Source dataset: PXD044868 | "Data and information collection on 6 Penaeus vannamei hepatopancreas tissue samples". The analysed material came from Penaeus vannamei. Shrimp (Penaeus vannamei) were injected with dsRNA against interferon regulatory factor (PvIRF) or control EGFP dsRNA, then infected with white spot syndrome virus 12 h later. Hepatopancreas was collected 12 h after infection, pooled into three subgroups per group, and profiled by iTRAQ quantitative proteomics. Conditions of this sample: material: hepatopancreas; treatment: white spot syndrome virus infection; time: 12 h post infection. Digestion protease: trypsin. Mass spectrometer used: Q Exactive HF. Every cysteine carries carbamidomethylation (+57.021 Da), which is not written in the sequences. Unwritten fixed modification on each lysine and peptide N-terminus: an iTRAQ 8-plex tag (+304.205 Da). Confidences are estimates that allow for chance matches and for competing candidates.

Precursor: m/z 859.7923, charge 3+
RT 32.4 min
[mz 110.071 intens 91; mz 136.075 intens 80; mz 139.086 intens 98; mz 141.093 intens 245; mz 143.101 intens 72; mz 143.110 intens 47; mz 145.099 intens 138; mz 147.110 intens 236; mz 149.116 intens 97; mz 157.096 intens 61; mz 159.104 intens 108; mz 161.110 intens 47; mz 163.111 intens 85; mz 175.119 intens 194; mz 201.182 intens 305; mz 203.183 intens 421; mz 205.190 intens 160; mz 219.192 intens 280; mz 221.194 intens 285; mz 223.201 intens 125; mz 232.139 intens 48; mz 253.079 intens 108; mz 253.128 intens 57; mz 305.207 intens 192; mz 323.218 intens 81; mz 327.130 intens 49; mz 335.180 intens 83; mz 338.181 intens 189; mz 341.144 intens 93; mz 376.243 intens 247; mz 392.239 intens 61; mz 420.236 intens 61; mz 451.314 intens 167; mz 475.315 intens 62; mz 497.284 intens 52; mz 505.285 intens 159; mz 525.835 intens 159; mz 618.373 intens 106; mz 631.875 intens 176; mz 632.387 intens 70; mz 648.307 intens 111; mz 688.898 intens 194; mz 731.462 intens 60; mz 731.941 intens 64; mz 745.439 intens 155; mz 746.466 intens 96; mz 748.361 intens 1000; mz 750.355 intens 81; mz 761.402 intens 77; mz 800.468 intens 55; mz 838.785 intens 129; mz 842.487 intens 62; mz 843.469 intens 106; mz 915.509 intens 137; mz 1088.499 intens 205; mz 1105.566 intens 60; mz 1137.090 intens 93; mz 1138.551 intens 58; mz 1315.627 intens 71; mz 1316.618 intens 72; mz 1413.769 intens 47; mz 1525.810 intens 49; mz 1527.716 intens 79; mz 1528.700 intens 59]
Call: AEIKPDNLPQDPSPEYR (prob. 99%)
PTMs: only the fixed ones; Molecular formula: C100[13C]14H181N29[15N]2O36; Monoisotopic mass: 2576.3696 Da; Share of listed intensity explained: 39%; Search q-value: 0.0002; Precursor neutral mass: 2576.355 Da; Order taken from the database: P5-D6, P9-D11, P12-E15
What each peak is:
136.075	Y immonium
175.119	y1
327.130	int. PDN
338.181	y2
341.144	int. PQD
376.243	b1
505.285	b2
525.835	b4²⁺
618.373	b3
631.875	b6²⁺
688.898	b7²⁺
745.439	b8²⁺
748.361	y6
915.509	b11²⁺
1088.499	y9
1315.627	y11
1527.716	y13